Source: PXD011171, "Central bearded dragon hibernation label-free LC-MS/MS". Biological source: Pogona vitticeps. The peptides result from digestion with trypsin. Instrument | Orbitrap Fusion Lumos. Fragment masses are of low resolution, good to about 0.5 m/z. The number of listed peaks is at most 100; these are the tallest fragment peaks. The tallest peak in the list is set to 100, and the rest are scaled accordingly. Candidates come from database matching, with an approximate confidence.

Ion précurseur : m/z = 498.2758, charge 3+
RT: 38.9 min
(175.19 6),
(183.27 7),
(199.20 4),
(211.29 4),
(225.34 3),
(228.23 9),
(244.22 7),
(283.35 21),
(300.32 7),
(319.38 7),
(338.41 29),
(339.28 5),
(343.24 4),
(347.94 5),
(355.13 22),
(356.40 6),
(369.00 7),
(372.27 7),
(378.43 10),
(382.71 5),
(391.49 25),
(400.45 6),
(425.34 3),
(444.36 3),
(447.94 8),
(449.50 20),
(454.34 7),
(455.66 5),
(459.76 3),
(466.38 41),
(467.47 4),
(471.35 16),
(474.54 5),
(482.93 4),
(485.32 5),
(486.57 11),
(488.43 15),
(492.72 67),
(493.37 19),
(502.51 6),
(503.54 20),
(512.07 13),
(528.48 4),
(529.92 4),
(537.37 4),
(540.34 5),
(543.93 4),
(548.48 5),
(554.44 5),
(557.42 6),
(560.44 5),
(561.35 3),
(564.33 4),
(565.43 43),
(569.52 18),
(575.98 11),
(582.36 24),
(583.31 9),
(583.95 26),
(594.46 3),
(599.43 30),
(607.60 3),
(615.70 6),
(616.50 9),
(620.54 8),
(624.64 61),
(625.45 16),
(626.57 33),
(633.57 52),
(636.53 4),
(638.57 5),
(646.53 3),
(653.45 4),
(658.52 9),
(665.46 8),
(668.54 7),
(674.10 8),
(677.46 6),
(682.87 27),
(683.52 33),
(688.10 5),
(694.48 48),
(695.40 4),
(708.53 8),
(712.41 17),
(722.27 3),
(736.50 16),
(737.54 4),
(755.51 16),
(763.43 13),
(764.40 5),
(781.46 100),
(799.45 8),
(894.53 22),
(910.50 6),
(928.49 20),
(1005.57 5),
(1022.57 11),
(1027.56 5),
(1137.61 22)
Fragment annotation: y1 +R 175.19, y3 +KY 466.38, y4 +V 565.43, y4++ 283.35, y5 +E 694.48, y6 +S 781.46, y7 +L 894.53, y7++ 447.94, y8 +Q 1022.57, y8++ 512.07, y9 +D 1137.61, y10++ +Q 633.57, y11++ +V 682.87, b2 +KV 228.23, b3 +Q 356.40, b4 +D 471.35, b5 +Q 599.43, b6 +L 712.41, b7 +S 799.45, b7++ 400.45, b8 +E 928.49, b9 +V 1027.56, y5-NH3 677.46, y6-H2O 763.43, b5-NH3 582.36, b8-H2O 910.50, y6++ or b7-H2O++ 391.49, y9++ or b10-H2O++ 569.52, p-H2O+++ 492.72, y3 M+1 467.47, b5-NH3 M+1 583.31
What it could be:
1) KVQDQLSEVKYR, very strong, 99%
Modified residues: none
Formula: C65H109N19O21
Precursor error: +0.7 ppm
Matched intensity: 53%
Bonds covered: 10 of 11
Source protein: Nebulin isoform X1 (NEB, A0ABM5F1Q5)
Protein positions: 125-136
Observed mass: 1491.806 Da
Stretches of unproven order: K10-Y11